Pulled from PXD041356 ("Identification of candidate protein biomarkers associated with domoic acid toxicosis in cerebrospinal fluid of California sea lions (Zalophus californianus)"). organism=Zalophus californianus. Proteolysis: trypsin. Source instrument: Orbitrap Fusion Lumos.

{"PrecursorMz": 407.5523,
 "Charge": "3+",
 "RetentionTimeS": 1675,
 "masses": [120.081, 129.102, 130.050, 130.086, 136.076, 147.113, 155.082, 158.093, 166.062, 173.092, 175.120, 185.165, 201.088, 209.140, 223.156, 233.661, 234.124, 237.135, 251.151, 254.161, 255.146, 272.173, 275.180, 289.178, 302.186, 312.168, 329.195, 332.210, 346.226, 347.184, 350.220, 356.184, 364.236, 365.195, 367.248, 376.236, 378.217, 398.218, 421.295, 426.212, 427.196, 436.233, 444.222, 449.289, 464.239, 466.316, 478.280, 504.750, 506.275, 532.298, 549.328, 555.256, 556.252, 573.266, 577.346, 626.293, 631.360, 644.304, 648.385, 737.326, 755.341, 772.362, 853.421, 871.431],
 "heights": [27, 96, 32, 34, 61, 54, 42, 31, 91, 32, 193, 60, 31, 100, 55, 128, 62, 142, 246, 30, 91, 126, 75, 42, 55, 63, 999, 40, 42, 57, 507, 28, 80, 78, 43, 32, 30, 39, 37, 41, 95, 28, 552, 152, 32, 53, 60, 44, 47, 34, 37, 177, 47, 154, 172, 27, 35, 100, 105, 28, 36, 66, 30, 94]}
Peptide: VIHVQAEN[+0.9840]GPR
Probability correct: 99%
Lower-ranked matches: none in contention
Molecular formula: C52H85N17O17; Precursor mass error: +3.4 ppm; Organism: Zalophus californianus
Assigned peaks: 155.08 [internal-GP] | 158.09 [y1-NH3] | 173.09 [internal-AE-CO] | 175.12 [y1] | 185.17 [a2] | 201.09 [internal-AE] | 209.14 [internal-HV-CO] | 223.16 [internal-IH-CO] | 237.14 [internal-HV] | 251.15 [internal-IH] | 254.16 [y2-H2O] | 255.15 [y2-NH3] | 272.17 [y2] | 289.18 [b5^2+] | 312.17 [y3-NH3] | 329.20 [y3] | 332.21 [b3-H2O] | 350.22 [b3] | 365.20 [internal-HVQ] | 421.30 [a4] | 426.21 [y4-H2O] | 427.20 [y4-NH3] | 436.23 [internal-HVQA] | 444.22 [y4] | 449.29 [b4] | 478.28 [internal-IHVQ] | 504.75 [y9^2+] | 555.26 [y5-H2O] | 573.27 [y5] | 577.35 [b5] | 626.29 [y6-H2O] | 631.36 [b6-NH3] | 644.30 [y6] | 648.39 [b6] | 755.34 [y7-NH3] | 772.36 [y7] | 853.42 [y8-H2O] | 871.43 [y8]